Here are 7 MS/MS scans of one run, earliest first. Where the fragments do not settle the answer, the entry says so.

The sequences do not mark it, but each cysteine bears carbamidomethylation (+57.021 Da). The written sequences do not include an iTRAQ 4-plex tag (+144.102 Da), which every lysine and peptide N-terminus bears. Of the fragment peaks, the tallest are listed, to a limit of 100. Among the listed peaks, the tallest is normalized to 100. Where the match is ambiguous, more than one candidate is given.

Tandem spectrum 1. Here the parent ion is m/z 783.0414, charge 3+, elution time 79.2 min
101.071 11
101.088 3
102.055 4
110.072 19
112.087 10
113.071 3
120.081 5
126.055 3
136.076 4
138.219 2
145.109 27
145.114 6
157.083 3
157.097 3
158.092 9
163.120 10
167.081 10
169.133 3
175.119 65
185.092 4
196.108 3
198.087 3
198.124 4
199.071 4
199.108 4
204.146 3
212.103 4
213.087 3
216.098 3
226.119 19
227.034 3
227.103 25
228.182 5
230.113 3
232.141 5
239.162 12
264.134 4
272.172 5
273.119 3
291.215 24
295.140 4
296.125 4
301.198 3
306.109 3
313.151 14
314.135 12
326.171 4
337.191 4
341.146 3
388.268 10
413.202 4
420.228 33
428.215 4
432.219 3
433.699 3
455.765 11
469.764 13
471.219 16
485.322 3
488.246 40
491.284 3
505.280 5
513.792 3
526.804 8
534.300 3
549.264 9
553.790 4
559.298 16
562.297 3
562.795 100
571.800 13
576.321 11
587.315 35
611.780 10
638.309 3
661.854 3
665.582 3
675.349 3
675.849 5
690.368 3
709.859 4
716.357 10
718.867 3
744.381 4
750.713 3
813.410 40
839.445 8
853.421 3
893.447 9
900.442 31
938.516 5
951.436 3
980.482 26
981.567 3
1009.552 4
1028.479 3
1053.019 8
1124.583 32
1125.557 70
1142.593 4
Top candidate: SSTRPPS[Phospho]VADPQSPEVPTDR, almost certain
Matched intensity: 69%
Peaks accounted for: 175.12 is y1, 488.25 is y4, 587.32 is y5, 716.36 is y6, 813.41 is y7, 900.44 is y8, 1125.56 is y10, 232.14 is b1, 576.32 is b4, 337.19 is b5++, 611.78 is b10++, 158.09 is y1-NH3, 273.12 is y2-NH3, 471.22 is y4-NH3, 559.30 is b4-NH3, 839.45 is b7-H3PO4, 938.52 is b8-H3PO4, 469.76 is b8-H3PO4++, 1009.55 is b9-H3PO4, 505.28 is b9-H3PO4++, 1124.58 is b10-H3PO4, 562.80 is b10-H3PO4++, 675.35 is b12-H3PO4++, 718.87 is b13-H3PO4++, 204.15 is a1, 157.10 is internal-SP-CO, 167.08 is internal-SP-H2O, 185.09 is internal-SP, 198.09 is internal-QS-H2O, 198.12 is internal-PQ-CO, 199.11 is internal-PT, 213.09 is internal-DP, 216.10 is internal-QS, 226.12 is internal-PQ, 227.10 is internal-PE, 295.14 is internal-PQS-H2O, 296.13 is internal-SPE-H2O, 313.15 is internal-PQS, 314.14 is internal-SPE, 326.17 is internal-PEV, 341.15 is internal-DPQ, 413.20 is internal-SPEV, 101.07 is Q immonium, 102.06 is E immonium, 112.09 is R-NH3 immonium, 145.11 is whole tag, 675.85 is b12-H3PO4++ isotope

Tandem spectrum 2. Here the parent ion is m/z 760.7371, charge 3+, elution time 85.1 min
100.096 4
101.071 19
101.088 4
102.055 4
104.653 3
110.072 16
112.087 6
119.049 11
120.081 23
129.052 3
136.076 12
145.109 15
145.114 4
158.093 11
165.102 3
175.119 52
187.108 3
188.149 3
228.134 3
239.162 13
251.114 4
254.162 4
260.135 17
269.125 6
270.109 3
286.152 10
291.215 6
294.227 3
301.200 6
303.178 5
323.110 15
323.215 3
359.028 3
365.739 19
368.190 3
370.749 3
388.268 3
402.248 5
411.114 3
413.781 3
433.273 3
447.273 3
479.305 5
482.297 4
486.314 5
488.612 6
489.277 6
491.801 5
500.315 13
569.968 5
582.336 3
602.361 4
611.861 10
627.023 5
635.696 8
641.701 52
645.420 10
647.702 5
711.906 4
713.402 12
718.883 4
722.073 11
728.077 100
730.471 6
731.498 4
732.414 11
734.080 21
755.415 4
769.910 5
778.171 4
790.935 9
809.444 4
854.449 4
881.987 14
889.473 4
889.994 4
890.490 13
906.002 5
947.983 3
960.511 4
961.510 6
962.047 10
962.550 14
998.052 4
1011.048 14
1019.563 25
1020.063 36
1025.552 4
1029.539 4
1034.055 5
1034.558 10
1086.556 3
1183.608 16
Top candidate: DLKTPRPGS[Phospho]AESALSVQR, almost certain
Matched intensity: 43%
Peaks accounted for: 175.12 is y1, 303.18 is y2, 402.25 is y3, 489.28 is y4, 602.36 is y5, 889.47 is y8, 960.51 is y9, 1011.05 is y17++, 260.14 is b1, 645.42 is b3, 323.22 is b3++, 500.32 is b6++, 158.09 is y1-NH3, 286.15 is y2-NH3, 1029.54 is y10-H3PO4, 1086.56 is y11-H3PO4, 1183.61 is y12-H3PO4, 718.88 is y14-H3PO4++, 962.05 is y17-H3PO4++, 491.80 is b6-NH3++, 611.86 is b9-H3PO4++, 711.91 is b11-H3PO4++, 755.42 is b12-H3PO4++, 790.94 is b13-H3PO4++, 728.08 is precursor-H3PO4+++, 101.07 is Q immonium, 102.06 is E immonium, 112.09 is R-NH3 immonium, 145.11 is whole tag, 962.55 is y17-H3PO4++ isotope

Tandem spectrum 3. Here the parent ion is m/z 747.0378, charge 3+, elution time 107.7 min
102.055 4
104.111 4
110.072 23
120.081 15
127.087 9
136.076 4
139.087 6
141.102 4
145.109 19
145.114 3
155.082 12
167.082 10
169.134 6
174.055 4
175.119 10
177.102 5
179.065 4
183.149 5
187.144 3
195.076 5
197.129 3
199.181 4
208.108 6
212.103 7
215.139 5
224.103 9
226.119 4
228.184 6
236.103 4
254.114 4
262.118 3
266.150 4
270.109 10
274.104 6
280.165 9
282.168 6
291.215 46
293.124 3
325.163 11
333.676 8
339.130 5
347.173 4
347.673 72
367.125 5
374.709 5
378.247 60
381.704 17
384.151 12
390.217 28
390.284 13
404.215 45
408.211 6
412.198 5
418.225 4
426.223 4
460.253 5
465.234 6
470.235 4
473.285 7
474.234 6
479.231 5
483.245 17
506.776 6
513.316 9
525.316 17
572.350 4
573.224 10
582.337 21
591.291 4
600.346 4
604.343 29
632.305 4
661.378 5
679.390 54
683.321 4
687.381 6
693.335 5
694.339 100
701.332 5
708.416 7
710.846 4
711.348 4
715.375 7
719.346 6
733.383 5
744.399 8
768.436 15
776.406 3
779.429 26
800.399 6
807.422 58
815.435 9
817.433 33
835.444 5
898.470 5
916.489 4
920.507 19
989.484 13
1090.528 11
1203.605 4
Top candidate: HGSGPNIILTGDSS[Phospho]PGFSK, highly likely; or HGSGPNIILTGDS[Phospho]SPGFSK, less likely
Matched intensity: 57%
Peaks accounted for under the best match: 291.22 is y1, 378.25 is y2, 525.32 is y3, 582.34 is y4, 679.39 is y5, 282.17 is b1, 426.22 is b3, 483.25 is b4, 694.34 is b6, 347.67 is b6++, 807.42 is b7, 404.22 is b7++, 920.51 is b8, 661.38 is y5-H2O, 374.71 is y6-H3PO4++, 835.44 is y7-H3PO4, 418.23 is y7-H3PO4++, 408.21 is b3-H2O, 465.23 is b4-H2O, 779.43 is a7, 127.09 is internal-GP-CO, 155.08 is internal-GP, 187.14 is internal-LT-CO, 197.13 is internal-LT-H2O, 212.10 is internal-PN, 215.14 is internal-LT, 274.10 is internal-TGD, 110.07 is H immonium, 120.08 is F immonium, 145.11 is whole tag

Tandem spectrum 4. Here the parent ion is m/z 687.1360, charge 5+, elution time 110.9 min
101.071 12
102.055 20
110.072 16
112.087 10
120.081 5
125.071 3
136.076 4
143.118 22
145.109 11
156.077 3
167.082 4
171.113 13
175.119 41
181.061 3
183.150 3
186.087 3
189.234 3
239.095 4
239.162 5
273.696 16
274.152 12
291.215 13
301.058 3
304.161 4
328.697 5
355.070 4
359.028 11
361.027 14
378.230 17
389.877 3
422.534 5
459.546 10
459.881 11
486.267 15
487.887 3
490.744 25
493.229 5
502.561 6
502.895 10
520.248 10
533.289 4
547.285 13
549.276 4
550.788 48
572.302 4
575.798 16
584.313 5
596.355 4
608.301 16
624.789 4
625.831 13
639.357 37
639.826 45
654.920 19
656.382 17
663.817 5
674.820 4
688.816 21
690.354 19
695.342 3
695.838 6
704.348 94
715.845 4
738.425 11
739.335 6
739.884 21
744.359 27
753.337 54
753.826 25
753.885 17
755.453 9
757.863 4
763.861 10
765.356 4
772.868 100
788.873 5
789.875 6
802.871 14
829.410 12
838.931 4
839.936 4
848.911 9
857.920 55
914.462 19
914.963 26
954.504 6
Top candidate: EWASRHS[Phospho]LGQEVIGIGGSQDESEVPVRER, about even; or EWAS[Phospho]RHSLGQEVIGIGGSQDESEVPVRER, about even
Peaks accounted for under the best match: 175.12 is y1, 304.16 is y2, 656.38 is y5, 328.70 is y5++, 755.45 is y6, 378.23 is y6++, 486.27 is y8++, 550.79 is y9++, 608.30 is y10++, 715.85 is y12++, 744.36 is y13++, 772.87 is y14++, 829.41 is y15++, 857.92 is y16++, 914.46 is y17++, 274.15 is b1, 624.79 is b9++, 688.82 is b10++, 459.55 is b10+++, 753.34 is b11++, 502.56 is b11+++, 802.87 is b12++, 639.36 is y5-NH3, 738.43 is y6-NH3, 954.50 is y8-NH3, 663.82 is y11-NH3++, 763.86 is y14-H2O++, 848.91 is y16-H2O++, 490.74 is b7-H3PO4++, 547.29 is b8-H3PO4++, 575.80 is b9-H3PO4++, 639.83 is b10-H3PO4++, 704.35 is b11-H3PO4++, 753.89 is b12-H3PO4++, 838.93 is b14-H3PO4++, 143.12 is internal-LG-CO, 171.11 is internal-LG, 186.09 is internal-GQ, 101.07 is Q immonium, 102.06 is E immonium, 110.07 is H immonium, 112.09 is R-NH3 immonium, 145.11 is whole tag, 459.88 is b10+++ isotope, 502.90 is b11+++ isotope, 914.96 is y17++ isotope

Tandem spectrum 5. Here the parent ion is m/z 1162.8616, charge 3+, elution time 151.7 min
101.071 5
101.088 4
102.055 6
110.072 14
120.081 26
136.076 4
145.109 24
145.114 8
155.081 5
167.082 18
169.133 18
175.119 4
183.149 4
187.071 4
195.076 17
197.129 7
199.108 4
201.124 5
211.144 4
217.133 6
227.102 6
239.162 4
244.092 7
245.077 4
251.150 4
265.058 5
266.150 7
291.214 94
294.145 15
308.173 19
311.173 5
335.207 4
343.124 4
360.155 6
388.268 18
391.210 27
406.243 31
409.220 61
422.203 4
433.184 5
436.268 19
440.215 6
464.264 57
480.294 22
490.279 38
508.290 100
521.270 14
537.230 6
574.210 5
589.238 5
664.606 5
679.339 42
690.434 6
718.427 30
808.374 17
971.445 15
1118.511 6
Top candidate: YTVPLPS[Phospho]PVQDSENLSGESGSFYEGTDDK, more likely than not; or YTVPLPSPVQDSENLSGES[Phospho]GSFYEGTDDK, less likely
Peaks accounted for under the best match: 291.21 is y1, 406.24 is y2, 521.27 is y3, 679.34 is y5, 808.37 is y6, 971.45 is y7, 1118.51 is y8, 308.17 is b1, 409.22 is b2, 508.29 is b3, 718.43 is b5, 391.21 is b2-H2O, 490.28 is b3-H2O, 480.29 is a3, 690.43 is a5, 169.13 is internal-VP-CO, 183.15 is internal-PL-CO, 187.07 is internal-GE, 197.13 is internal-VP, 201.12 is internal-TV, 211.14 is internal-PL, 244.09 is internal-QD, 265.06 is internal-PS[Phospho], 440.22 is internal-PVQD, 589.24 is internal-PS[Phospho]PVQ, 101.07 is Q immonium, 102.06 is E immonium, 120.08 is F immonium, 136.08 is Y immonium, 145.11 is whole tag

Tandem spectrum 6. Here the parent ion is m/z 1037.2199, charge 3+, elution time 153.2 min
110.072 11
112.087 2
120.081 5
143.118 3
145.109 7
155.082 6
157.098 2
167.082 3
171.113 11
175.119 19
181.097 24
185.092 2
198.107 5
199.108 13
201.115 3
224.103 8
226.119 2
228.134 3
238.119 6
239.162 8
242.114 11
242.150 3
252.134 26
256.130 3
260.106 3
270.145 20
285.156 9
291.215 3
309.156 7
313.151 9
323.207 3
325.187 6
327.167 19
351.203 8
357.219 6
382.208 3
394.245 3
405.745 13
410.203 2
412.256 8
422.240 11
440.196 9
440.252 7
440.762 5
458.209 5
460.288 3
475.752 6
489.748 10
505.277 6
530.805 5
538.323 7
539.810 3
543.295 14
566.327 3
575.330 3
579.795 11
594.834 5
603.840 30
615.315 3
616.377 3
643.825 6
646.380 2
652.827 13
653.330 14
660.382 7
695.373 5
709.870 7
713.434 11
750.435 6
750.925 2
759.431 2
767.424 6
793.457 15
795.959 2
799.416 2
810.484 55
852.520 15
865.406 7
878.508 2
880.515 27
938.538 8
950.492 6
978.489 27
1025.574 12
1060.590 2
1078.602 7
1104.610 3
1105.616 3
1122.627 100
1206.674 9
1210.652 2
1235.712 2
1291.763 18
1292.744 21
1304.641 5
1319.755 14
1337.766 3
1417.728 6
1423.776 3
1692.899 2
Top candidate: RPAS[Phospho]TAGLPTAGLPTAMGLPSGAPPGVATIR, more likely than not; or RPAST[Phospho]AGLPTAGLPTAMGLPSGAPPGVATIR, less likely
Peaks accounted for under the best match: 175.12 is y1, 460.29 is y4, 616.38 is y6, 713.43 is y7, 357.22 is y7++, 810.48 is y8, 405.75 is y8++, 938.54 is y10, 1025.57 is y11, 1122.63 is y12, 1235.71 is y13, 1292.74 is y14, 1423.78 is y15, 1692.90 is y18, 865.41 is b7, 978.49 is b8, 489.75 is b8++, 1304.64 is b12, 652.83 is b12++, 1417.73 is b13, 793.46 is y8-NH3, 1104.61 is y12-H2O, 538.32 is b4-H3PO4, 767.42 is b7-H3PO4, 880.52 is b8-H3PO4, 440.76 is b8-H3PO4++, 539.81 is b10-H3PO4++, 579.80 is b10-H2O++, 575.33 is b11-H3PO4++, 615.32 is b11-H2O++, 1206.67 is b12-H3PO4, 603.84 is b12-H3PO4++, 643.83 is b12-H2O++, 1319.76 is b13-H3PO4, 660.38 is b13-H3PO4++, 759.43 is b15-H3PO4++, 799.42 is b15-H2O++, 950.49 is a8, 143.12 is internal-GL-CO, 155.08 is internal-PG, 157.10 is internal-GV, 167.08 is internal-PS-H2O, 171.11 is internal-GL, 181.10 is internal-PT-H2O, 185.09 is internal-PS, 199.11 is internal-PT, 224.10 is internal-PSG-H2O, 226.12 is internal-GAP, 228.13 is internal-GVA, 242.11 is internal-PSG, 242.15 is internal-AGL, 252.13 is internal-PPG, 260.11 is internal-AMG, 270.15 is internal-PTA, 313.15 is internal-PSGA, 325.19 is internal-PGVA, 327.17 is internal-PTAG, 351.20 is internal-PPGV, 410.20 is internal-PSGAP, 422.24 is internal-PPGVA, 440.25 is internal-PTAGL, 458.21 is internal-PTAMG, 112.09 is R-NH3 immonium, 145.11 is whole tag, 653.33 is b12++ isotope, 1105.62 is y12-H2O isotope

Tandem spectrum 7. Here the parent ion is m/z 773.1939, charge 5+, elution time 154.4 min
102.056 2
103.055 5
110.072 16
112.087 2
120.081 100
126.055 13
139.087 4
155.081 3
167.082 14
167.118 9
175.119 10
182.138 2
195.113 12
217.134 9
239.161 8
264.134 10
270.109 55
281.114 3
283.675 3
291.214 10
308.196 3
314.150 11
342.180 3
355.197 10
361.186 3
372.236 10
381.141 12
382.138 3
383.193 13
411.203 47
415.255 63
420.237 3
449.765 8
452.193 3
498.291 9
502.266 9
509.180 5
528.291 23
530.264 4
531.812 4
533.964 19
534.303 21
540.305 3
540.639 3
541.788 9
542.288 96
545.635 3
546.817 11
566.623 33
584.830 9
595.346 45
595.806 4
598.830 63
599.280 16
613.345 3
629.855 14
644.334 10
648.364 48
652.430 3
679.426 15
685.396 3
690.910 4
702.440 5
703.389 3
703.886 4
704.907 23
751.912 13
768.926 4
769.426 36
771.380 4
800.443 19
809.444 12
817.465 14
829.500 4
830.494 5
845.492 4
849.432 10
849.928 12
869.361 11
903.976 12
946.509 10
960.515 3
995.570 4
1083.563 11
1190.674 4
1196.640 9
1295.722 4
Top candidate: GIKDDEHIVLEPGDLFPPFS[Phospho]PPPS[Phospho]PRGEVK, almost certain
Matched intensity: 66%
Peaks accounted for: 291.21 is y1, 829.50 is y6, 415.26 is y6++, 595.81 is y9++, 644.33 is y10++, 599.28 is y14+++, 702.44 is b4, 817.47 is b5, 946.51 is b6, 1083.56 is b7, 542.29 is b7++, 1196.64 is b8, 598.83 is b8++, 1295.72 is b9, 648.36 is b9++, 704.91 is b10++, 769.43 is b11++, 545.64 is b12+++, 903.98 is b14++, 960.52 is b15++, 449.77 is y7-H3PO4++, 995.57 is y8-H3PO4, 498.29 is y8-H3PO4++, 546.82 is y9-H3PO4++, 595.35 is y10-H3PO4++, 849.43 is y14-H3PO4++, 800.44 is b5-NH3, 809.44 is b12-NH3++, 155.08 is internal-PG, 167.12 is internal-PP-CO, 195.11 is internal-PP, 270.11 is internal-PGD, 342.18 is internal-FPP, 382.14 is internal-DEH, 383.19 is internal-PGDL, 509.18 is internal-PPFS[Phospho], 530.26 is internal-PGDLF, 102.06 is E immonium, 110.07 is H immonium, 112.09 is R-NH3 immonium, 120.08 is F immonium, 849.93 is y14-H3PO4++ isotope

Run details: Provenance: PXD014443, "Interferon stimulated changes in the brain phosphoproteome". Sampled organism(s): Mus musculus. Sample details: material: primary astrocytes; extract: singly phosphorylated peptides; fraction: 2. Proteins were cut into peptides with trypsin. Spectra from Q Exactive.